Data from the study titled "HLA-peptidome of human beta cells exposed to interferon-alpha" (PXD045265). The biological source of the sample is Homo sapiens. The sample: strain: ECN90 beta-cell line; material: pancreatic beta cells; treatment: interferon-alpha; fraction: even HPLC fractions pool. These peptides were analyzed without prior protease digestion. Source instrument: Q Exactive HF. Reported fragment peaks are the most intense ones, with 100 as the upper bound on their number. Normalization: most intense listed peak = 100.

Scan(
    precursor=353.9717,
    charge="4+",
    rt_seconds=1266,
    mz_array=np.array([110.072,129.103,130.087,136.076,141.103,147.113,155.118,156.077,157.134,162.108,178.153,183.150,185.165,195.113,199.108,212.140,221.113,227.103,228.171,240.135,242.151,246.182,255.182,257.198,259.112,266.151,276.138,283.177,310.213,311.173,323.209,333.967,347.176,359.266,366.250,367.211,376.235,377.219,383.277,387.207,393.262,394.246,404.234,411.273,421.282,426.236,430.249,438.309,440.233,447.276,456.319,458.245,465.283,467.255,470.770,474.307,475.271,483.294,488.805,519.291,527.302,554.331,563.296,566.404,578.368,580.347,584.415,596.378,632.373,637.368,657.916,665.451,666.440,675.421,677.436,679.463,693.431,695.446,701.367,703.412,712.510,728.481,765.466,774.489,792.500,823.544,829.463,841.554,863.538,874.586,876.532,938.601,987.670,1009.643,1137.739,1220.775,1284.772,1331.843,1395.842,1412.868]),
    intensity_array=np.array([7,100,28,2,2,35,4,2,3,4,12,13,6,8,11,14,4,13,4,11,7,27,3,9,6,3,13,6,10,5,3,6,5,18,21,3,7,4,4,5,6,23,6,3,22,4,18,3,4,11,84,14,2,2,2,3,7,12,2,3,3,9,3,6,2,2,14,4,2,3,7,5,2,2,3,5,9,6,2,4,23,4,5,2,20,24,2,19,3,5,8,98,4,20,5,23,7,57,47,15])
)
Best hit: KM(+15.99)KAPEKKPLVK (prob. 0.99)
Elemental formula: C64H117N17O16S
Neutral mass: 1411.858 Da
Residues the ladder does not order: none
Assigned peaks: y1 at 147.11; y2 at 246.18; y3 at 359.27; y4 at 456.32; y5 at 584.42; y6 at 712.51; y7 at 841.55; y7^2 at 421.28; y8 at 938.60; y9 at 1009.64; y10 at 1137.74; y11 at 1284.77; b2 at 276.14; b3 at 404.23; b4 at 475.27; b6 at 701.37; b7 at 829.46; y1-18 at 129.10; y1-17 at 130.09; y2-18 at 228.17; y4-18 at 438.31; y7-18 at 823.54; y11-64 at 1220.78; b2-64 at 212.14; b2-17 at 259.11; b3-17 at 387.21; b4-64 at 411.27; b4-17 at 458.25; b6-64 at 637.37; b7-64 at 765.47; b8-17^2 at 470.77; b9-17^2 at 519.29; a3 at 376.24; a4 at 447.28; prec at 1412.87; int. PE-28 at 199.11; int. PE at 227.10; int. KK at 257.20; int. PLV at 310.21; int. M(+15.99)KA at 347.18; int. KAPE at 426.24; int. PEKK at 483.29; int. PEKKP at 580.35; int. PEKKPL at 693.43